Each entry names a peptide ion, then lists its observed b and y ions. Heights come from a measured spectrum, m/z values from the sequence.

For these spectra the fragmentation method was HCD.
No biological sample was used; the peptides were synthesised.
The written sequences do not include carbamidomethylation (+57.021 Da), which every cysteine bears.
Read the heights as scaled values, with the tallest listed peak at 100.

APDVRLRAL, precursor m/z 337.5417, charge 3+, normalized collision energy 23
pic 132.102 / 1 = y1
pic 169.097 / 1 = b2
pic 203.139 / 1 = y2
pic 284.124 / 1 = b3
pic 314.716 / 1 = y5++
pic 359.240 / 1 = y3
pic 364.250 / 52 = y6++
pic 404.743 / 1 = b7++
pic 421.764 / 32 = y7++
pic 470.290 / 100 = y8++
pic 472.324 / 1 = y4
pic 842.521 / 1 = y7

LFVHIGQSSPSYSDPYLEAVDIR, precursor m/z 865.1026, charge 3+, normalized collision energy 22
pic 175.119 / 4 = y1
pic 202.119 / 1 = y3++
pic 261.160 / 3 = b2
pic 288.203 / 27 = y2
pic 360.228 / 1 = b3
pic 398.229 / 1 = b7++
pic 403.230 / 16 = y3
pic 408.235 / 1 = y7++
pic 485.261 / 2 = b9++
pic 489.766 / 1 = y8++
pic 497.287 / 4 = b4
pic 502.298 / 12 = y4
pic 533.788 / 1 = b10++
pic 538.293 / 100 = y9++
pic 573.336 / 24 = y5
pic 577.304 / 5 = b11++
pic 595.806 / 11 = y10++
pic 610.371 / 5 = b5
pic 639.322 / 2 = y11++
pic 658.835 / 8 = b12++
pic 667.393 / 2 = b6
pic 702.378 / 41 = y6
pic 720.854 / 5 = y12++
pic 759.865 / 42 = b14++
pic 795.451 / 6 = b7
pic 808.391 / 7 = b15++
pic 812.896 / 22 = y14++
pic 815.462 / 20 = y7
pic 856.412 / 4 = y15++
pic 882.483 / 5 = b8
pic 889.923 / 9 = b16++
pic 946.465 / 7 = b17++
pic 969.515 / 18 = b9
pic 978.525 / 8 = y8
pic 992.468 / 1 = y18++
pic 1010.986 / 4 = b18++
pic 1046.505 / 3 = b19++
pic 1049.010 / 1 = y19++
pic 1075.578 / 51 = y9
pic 1096.039 / 1 = b20++
pic 1117.540 / 1 = y20++
pic 1153.600 / 6 = b11
pic 1190.605 / 10 = y10
pic 1277.637 / 11 = y11
pic 1316.663 / 3 = b12
pic 1403.695 / 3 = b13
pic 1440.701 / 2 = y12
pic 1518.722 / 19 = b14
pic 1527.733 / 1 = y13
pic 1624.785 / 1 = y14
pic 1778.838 / 1 = b16

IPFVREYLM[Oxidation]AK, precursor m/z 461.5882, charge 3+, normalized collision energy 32
pic 147.113 / 23 = y1
pic 211.144 / 4 = b2
pic 218.150 / 20 = y2
pic 358.213 / 1 = b3
pic 365.185 / 8 = y3
pic 453.248 / 9 = b7++
pic 463.742 / 3 = y7++
pic 478.269 / 3 = y4
pic 513.276 / 28 = y8++
pic 586.810 / 89 = y9++
pic 635.337 / 100 = y10++
pic 641.333 / 2 = y5
pic 770.375 / 2 = y6
pic 905.488 / 15 = b7
pic 926.476 / 1 = y7
pic 1025.545 / 1 = y8
pic 1172.613 / 1 = y9

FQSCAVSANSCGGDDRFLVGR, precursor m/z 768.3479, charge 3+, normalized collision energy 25
pic 175.119 / 2 = y1
pic 276.134 / 33 = b2
pic 363.166 / 6 = b3
pic 546.283 / 2 = y10++
pic 594.234 / 3 = b5
pic 669.815 / 3 = y12++
pic 693.302 / 2 = b6
pic 726.836 / 7 = y13++
pic 762.355 / 37 = y14++
pic 805.871 / 48 = y15++
pic 855.405 / 29 = y16++
pic 890.923 / 17 = y17++
pic 970.939 / 15 = y18++
pic 1014.455 / 100 = y19++
pic 1034.538 / 9 = y9

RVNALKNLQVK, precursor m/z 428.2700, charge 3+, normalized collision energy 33
pic 147.113 / 29 = y1
pic 185.614 / 1 = b3++
pic 244.166 / 1 = y4++
pic 246.181 / 18 = y2
pic 256.177 / 7 = b2
pic 341.722 / 2 = b6++
pic 365.235 / 5 = y6++
pic 370.220 / 41 = b3
pic 374.240 / 10 = y3
pic 398.743 / 17 = b7++
pic 441.257 / 100 = b4
pic 455.285 / 19 = b8++
pic 487.324 / 16 = y4
pic 519.314 / 4 = b9++
pic 554.341 / 69 = b5
pic 568.849 / 1 = b10++
pic 601.367 / 35 = y5
pic 682.436 / 19 = b6
pic 729.462 / 22 = y6
pic 796.479 / 4 = b7
pic 842.546 / 1 = y7
pic 909.563 / 2 = b8

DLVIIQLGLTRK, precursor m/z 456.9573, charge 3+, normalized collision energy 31
pic 147.113 / 6 = y1
pic 229.118 / 95 = b2
pic 259.176 / 1 = y4++
pic 287.687 / 3 = y5++
pic 303.214 / 3 = y2
pic 328.187 / 19 = b3
pic 344.229 / 4 = y6++
pic 404.262 / 11 = y3
pic 408.259 / 29 = y7++
pic 441.271 / 5 = b4
pic 464.801 / 79 = y8++
pic 517.346 / 11 = y4
pic 521.343 / 71 = y9++
pic 554.355 / 1 = b5
pic 570.877 / 78 = y10++
pic 574.367 / 100 = y5
pic 687.451 / 84 = y6
pic 815.510 / 79 = y7
pic 928.594 / 43 = y8
pic 1041.678 / 2 = y9

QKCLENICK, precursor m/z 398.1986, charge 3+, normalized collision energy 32
pic 147.113 / 20 = y1
pic 209.099 / 1 = b3++
pic 210.617 / 1 = y3++
pic 257.161 / 4 = b2
pic 267.639 / 1 = y4++
pic 307.143 / 100 = y2
pic 417.191 / 7 = b3
pic 420.228 / 21 = y3
pic 468.717 / 1 = y7++
pic 530.276 / 2 = b4
pic 532.765 / 2 = y8++
pic 534.270 / 23 = y4
pic 659.318 / 1 = b5
pic 663.313 / 7 = y5
pic 773.361 / 1 = b6
pic 776.397 / 3 = y6
pic 936.428 / 2 = y7

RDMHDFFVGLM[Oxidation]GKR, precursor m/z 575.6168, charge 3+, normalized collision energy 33
pic 175.119 / 17 = y1
pic 254.139 / 2 = y4++
pic 270.621 / 12 = b4++
pic 272.135 / 5 = b2
pic 303.214 / 1 = y2
pic 310.681 / 2 = y5++
pic 328.134 / 100 = b5++
pic 339.192 / 8 = y6++
pic 360.235 / 7 = y3
pic 388.726 / 9 = y7++
pic 401.669 / 95 = b6++
pic 403.176 / 8 = b3
pic 462.260 / 3 = y8++
pic 475.203 / 44 = b7++
pic 507.271 / 9 = y4
pic 524.737 / 7 = b8++
pic 535.794 / 3 = y9++
pic 540.235 / 8 = b4
pic 553.248 / 13 = b9++
pic 609.790 / 1 = b10++
pic 620.355 / 6 = y5
pic 655.262 / 30 = b5
pic 677.376 / 52 = y6
pic 776.445 / 25 = y7
pic 802.330 / 20 = b6
pic 923.513 / 12 = y8
pic 949.398 / 14 = b7
pic 1048.467 / 2 = b8
pic 1070.582 / 3 = y9
pic 1105.488 / 3 = b9
pic 1185.609 / 1 = y10